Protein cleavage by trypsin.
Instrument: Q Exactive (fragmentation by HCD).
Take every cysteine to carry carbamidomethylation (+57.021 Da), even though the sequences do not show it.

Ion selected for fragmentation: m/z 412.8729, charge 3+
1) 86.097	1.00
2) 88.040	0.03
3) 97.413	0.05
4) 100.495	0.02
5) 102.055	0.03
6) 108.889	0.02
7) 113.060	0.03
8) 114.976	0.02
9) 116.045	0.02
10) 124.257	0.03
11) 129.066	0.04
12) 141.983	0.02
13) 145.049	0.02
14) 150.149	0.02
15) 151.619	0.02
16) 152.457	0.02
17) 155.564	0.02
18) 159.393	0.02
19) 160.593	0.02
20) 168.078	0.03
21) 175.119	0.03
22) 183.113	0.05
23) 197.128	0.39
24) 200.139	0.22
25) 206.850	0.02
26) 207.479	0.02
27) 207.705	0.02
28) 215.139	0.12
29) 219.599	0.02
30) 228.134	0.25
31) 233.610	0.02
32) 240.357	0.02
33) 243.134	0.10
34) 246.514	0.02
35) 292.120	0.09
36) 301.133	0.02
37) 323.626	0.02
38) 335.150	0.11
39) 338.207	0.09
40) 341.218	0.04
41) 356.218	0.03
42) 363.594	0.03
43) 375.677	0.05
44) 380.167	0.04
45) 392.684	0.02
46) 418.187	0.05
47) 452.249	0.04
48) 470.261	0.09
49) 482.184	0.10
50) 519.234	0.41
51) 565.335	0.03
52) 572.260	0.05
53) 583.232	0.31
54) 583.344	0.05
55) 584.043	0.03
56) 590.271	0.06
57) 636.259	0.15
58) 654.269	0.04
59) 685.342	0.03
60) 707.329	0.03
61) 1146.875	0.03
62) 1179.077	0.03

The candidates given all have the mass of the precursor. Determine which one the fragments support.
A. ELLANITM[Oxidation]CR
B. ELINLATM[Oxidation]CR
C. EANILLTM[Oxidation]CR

Answer B: ELINLATM[Oxidation]CR.

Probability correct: 0.99
What each peak is:
y1 175.119
y2 335.150
y2++ 168.078
y3 482.184
y4 583.232
y4++ 292.120
y5 654.269
b2 243.134
b3 356.218
b4 470.261
b5 583.344
y3-CH4SO 418.187
y4-CH4SO 519.234
y5-CH4SO 590.271
y5-H2O 636.259
b3-H2O 338.207
b4-H2O 452.249
b5-H2O 565.335
a1 102.055
a2 215.139
IN-CO internal 200.139
IN internal 228.134
LIN internal 341.218
L/I immonium 86.097